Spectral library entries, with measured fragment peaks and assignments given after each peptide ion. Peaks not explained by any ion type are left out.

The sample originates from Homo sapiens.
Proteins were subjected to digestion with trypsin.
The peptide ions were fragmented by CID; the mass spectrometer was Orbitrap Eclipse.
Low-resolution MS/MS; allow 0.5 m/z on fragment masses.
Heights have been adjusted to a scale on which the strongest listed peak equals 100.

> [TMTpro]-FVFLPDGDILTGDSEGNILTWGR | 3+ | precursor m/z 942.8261
418.2 13 [y3]; 419.2 3 [y3 13C]; 452.2 3 [b1]; 519.3 32 [y4]; 520.3 8 [y4 13C]; 551.3 8 [b2]
614.3 3 [y5-18]; 632.4 29 [y5]; 633.4 7 [y5 13C]; 655.0 15 [b9^2]; 698.4 12 [b3]; 711.6 12 [b10^2]
745.5 5 [y6]; 762.0 18 [b11^2]; 781.6 9 [b12-18^2]; 811.5 43 [b4]; 812.6 14 [b4 13C]; 859.5 7 [y7]
860.5 3 [y7 13C]; 891.6 11 [b14^2]; 916.5 13 [y8]; 1008.6 3 [y19^2]; 1023.6 4 [b6]; 1045.6 7 [y9]
1046.5 3 [y9 13C]; 1089.3 8 [b18-18^2]; 1098.3 100 [b18^2]; 1132.6 5 [y10]; 1133.6 2 [y10 13C]; 1154.9 32 [b19^2]
1205.3 23 [b20^2]; 1247.6 5 [y11]; 1248.6 2 [y11 13C]; 1289.4 62 [b21-18^2]; 1304.6 12 [y12]; 1305.6 6 [y12 13C]
1308.8 13 [b9]; 1309.8 8 [b9 13C]; 1405.7 6 [y13]; 1406.8 2 [y13 13C]; 1421.8 11 [b10]; 1422.9 6 [b10 13C]
1522.9 6 [b11]; 1694.9 3 [b13]
Probability correct: 99%

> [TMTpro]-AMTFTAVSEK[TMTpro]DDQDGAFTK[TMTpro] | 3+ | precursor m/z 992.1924
451.3 19 [y1]; 507.3 10 [b2]; 552.3 11 [y2]; 699.4 15 [y3]; 737.5 9 [b4-18]; 827.5 83 [y5]
828.6 27 [y5 13C]; 856.4 10 [b5]; 895.6 43 [b11^2]; 927.3 22 [b6]; 928.4 15 [b6 13C]; 931.6 33 [y11^2]
942.6 19 [y6]; 953.2 86 [b12^2]; 1017.2 16 [b13^2]; 1024.7 14 [y13^2]; 1026.6 22 [b7]; 1053.5 14 [y7-17]
1060.3 10 [y14^2]; 1065.7 10 [b14-18^2]; 1070.6 21 [y7]; 1071.6 17 [y7 13C]; 1074.8 100 [b14^2]; 1103.3 14 [b15^2]
1110.7 17 [y15^2]; 1138.8 23 [b16^2]; 1185.6 23 [y8]; 1186.6 14 [y8 13C]; 1212.4 23 [b17^2]; 1235.0 9 [y17^2]
Probability correct: 99%